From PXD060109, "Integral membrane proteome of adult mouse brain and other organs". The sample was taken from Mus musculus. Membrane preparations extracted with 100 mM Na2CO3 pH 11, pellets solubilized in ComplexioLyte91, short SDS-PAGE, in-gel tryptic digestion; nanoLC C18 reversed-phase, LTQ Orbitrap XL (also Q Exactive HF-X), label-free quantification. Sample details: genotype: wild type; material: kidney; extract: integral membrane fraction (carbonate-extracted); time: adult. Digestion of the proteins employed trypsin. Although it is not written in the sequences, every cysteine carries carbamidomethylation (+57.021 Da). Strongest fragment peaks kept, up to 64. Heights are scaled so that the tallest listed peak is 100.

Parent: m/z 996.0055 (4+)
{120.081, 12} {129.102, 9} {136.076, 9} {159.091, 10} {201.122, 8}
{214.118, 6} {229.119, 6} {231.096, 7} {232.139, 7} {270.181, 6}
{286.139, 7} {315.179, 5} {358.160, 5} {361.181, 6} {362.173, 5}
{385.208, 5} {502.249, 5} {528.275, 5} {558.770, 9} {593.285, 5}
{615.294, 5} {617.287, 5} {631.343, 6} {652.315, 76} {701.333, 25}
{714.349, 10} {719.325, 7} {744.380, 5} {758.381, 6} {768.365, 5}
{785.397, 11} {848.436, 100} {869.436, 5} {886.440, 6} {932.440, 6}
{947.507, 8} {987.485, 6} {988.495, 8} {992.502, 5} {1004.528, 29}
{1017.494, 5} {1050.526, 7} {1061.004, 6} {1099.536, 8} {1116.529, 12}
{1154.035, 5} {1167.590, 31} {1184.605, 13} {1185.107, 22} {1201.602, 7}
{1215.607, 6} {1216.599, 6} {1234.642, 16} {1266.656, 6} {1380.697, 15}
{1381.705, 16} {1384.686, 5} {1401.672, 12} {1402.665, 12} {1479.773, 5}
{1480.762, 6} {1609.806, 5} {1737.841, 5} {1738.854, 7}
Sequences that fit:
1) WKGENVATTEVADIVGLVDFVEEVNVYGVPVPGHEGR 99%
Modified residues: none
Calculated monoisotopic mass: 3979.9956 Da
Share of listed intensity explained: 81%
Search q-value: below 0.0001
From protein: Long-chain fatty acid transport protein 2 (Slc27a2, O35488)
Residues: 487-523
Stretches of unproven order: W1-K2, G3-N5, A12-D13, I14-V15, G16-L17, V18-D19, F20-V21, P30-V31, P32-H34, G36-R37
Annotation: 848.436 is y8, 652.315 is y6, 1167.590 is y11, 1004.528 is y10, 701.333 is b13++, 1185.107 is y22++ isotope, 1381.705 is y13 isotope, 1380.697 is y13, 1184.605 is y22++, 1402.665 is b13 isotope, 1116.529 is b10, 1401.672 is b13, 120.081 is imm F, 785.397 is b7, 714.349 is b6, 159.091 is imm W, 558.770 is b10++, 136.076 is imm Y, 1099.536 is y20++, 947.507 is y9, 201.122 is int(EV-CO), 1738.854 is y16 isotope, 231.096 is int(TE), 286.139 is int(VAD), 232.139 is y2, 886.440 is b8, 229.119 is int(EV), 361.181 is y3, 1266.656 is y12, 270.181 is int(IVG), 1215.607 is b11, 987.485 is b9, 214.118 is int(NV), 1737.841 is y16, 385.208 is int(DIVG), 358.160 is int(VEE), 1479.773 is y14, 362.173 is int(VDF), 615.294 is b5, 768.365 is b7-NH3, 992.502 is y18++, 869.436 is y16++, 315.179 is b2